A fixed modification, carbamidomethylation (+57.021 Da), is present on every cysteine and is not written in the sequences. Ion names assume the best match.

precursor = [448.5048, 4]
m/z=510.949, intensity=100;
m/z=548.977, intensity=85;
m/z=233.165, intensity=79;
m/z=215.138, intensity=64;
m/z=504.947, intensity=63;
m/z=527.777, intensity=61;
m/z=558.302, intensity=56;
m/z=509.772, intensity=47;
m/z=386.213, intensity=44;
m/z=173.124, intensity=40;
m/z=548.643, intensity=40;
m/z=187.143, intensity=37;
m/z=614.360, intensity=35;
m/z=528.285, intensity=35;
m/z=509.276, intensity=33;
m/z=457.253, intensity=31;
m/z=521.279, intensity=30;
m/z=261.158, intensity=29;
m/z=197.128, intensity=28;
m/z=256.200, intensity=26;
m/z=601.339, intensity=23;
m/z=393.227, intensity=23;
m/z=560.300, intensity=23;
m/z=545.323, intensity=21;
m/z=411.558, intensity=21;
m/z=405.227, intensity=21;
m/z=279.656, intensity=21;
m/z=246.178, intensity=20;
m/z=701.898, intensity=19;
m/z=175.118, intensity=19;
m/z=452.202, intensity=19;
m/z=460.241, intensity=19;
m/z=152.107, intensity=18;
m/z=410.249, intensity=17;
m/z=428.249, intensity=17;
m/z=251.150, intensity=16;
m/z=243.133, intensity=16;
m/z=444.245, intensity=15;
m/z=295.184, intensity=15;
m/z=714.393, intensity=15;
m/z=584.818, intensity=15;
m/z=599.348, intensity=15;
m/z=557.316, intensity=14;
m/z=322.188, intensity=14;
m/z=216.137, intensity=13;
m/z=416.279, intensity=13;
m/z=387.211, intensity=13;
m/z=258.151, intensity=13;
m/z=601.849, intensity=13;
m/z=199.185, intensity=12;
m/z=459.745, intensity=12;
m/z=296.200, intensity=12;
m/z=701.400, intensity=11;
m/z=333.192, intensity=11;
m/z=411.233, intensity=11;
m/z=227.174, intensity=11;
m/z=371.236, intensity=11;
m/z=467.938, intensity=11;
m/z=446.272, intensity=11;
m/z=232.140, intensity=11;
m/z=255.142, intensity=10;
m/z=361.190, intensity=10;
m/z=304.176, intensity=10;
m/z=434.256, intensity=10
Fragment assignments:
a2	233.165
y2	246.178
b2	261.158
y4	416.279
y12^3	434.256
precursor-NH3^4	444.245
y13^3	467.938
y14^3	510.949
y10-H2O^2	528.285
y5	545.323
y15^3	548.643
b15^3	548.977
y11^2	601.339
y13^2	701.400
Proposed peptides:
1. FLETVKEGDKVEGIVK | 0.50
2. FLETVKEGDKVEGLVK | 0.50

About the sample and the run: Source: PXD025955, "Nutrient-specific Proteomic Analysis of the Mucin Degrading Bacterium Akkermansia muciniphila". Biological source: Akkermansia muciniphila ATCC BAA-835. Conditions of this sample: strain: ATCC BAA-835; material: whole cells. The proteins underwent trypsin digestion.